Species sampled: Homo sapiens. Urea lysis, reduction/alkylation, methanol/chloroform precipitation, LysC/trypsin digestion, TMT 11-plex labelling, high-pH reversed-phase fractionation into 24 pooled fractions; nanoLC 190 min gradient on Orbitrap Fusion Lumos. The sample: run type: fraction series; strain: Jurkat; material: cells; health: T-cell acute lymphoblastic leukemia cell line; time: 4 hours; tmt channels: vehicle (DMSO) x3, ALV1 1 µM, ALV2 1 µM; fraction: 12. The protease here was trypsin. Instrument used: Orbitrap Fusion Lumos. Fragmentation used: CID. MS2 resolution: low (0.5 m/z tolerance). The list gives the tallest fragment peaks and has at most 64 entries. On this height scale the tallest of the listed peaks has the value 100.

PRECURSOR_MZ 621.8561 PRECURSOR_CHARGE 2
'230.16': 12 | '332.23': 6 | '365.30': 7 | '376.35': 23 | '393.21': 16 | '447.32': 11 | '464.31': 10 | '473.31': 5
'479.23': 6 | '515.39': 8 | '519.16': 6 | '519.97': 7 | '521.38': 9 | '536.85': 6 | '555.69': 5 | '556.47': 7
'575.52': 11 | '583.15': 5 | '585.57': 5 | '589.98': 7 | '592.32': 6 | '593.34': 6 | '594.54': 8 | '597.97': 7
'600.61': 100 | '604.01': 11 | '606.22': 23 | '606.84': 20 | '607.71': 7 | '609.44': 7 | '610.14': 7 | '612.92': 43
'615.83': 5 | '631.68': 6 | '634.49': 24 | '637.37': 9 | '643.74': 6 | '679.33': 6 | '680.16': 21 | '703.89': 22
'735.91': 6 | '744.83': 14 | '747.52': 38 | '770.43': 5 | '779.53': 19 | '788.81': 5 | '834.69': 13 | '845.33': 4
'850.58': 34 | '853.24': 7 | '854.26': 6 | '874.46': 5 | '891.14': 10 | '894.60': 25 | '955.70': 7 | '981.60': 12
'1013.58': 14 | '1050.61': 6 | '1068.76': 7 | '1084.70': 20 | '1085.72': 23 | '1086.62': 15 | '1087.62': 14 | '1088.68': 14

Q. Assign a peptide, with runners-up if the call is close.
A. (+229.16)-YAGLLFSSR - 99%

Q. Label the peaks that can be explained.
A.
| m/z | ion |
|---|---|
| 609.44 | y5 |
| 779.53 | y7 +GL |
| 850.58 | y8 +A |
| 393.21 | b1 +(+229.16)-Y |
| 464.31 | b2 +A |
| 521.38 | b3 +G |
| 634.49 | b4 +L |
| 747.52 | b5 +L |
| 894.60 | b6 +F |
| 981.60 | b7 +S |
| 1068.76 | b8 +S |
| 332.23 | y3-NH3 |
| 479.23 | y4-NH3 |
| 592.32 | y5-NH3 |
| 447.32 | b2-NH3 |
| 1050.61 | b8-H2O |
| 365.30 | a1 |
| 612.92 | prec-H2O++ |

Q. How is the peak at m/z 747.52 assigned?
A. The peak at m/z 747.52 is assigned to b5, which represents the first 5 residues (YAGLL), charge 1+.